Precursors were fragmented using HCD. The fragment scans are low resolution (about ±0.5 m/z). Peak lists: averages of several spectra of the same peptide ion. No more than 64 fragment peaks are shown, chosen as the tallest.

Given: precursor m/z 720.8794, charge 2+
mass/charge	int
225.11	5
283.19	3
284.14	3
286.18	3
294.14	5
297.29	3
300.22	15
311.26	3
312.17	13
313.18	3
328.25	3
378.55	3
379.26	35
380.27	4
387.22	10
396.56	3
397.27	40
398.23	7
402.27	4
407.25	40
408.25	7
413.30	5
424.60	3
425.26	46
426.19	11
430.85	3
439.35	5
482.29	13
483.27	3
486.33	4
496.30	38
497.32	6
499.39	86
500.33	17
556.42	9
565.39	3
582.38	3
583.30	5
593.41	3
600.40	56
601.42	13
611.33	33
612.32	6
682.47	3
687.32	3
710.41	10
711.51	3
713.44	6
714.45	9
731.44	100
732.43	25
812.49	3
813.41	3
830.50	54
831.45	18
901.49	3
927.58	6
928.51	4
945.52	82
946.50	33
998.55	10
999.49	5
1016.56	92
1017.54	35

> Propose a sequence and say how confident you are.
Q(pyro)LSIADVMTPGGIR - secure, 99%

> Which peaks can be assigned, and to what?
402.27 = y4; 499.39 = y5; 600.40 = y6; 731.44 = y7; 830.50 = y8; 945.52 = y9; 1016.56 = y10; 565.39 = y11++; 225.11 = b2; 312.17 = b3; 425.26 = b4; 496.30 = b5; 611.33 = b6; 710.41 = b7; 328.25 = y3-NH3; 482.29 = y5-NH3; 582.38 = y6-H2O; 713.44 = y7-H2O; 714.45 = y7-NH3; 812.49 = y8-H2O; 927.58 = y9-H2O; 998.55 = y10-H2O; 556.42 = y11-H2O++; 294.14 = b3-H2O; 407.25 = b4-H2O; 593.41 = b6-H2O; 397.27 = a4; 426.19 = b4 13C; 483.27 = y5-NH3 13C; 497.32 = b5 13C; 500.33 = y5 13C; 601.42 = y6 13C; 612.32 = b6 13C; 711.51 = b7 13C; 732.43 = y7 13C; 831.45 = y8 13C; 946.50 = y9 13C; 1017.54 = y10 13C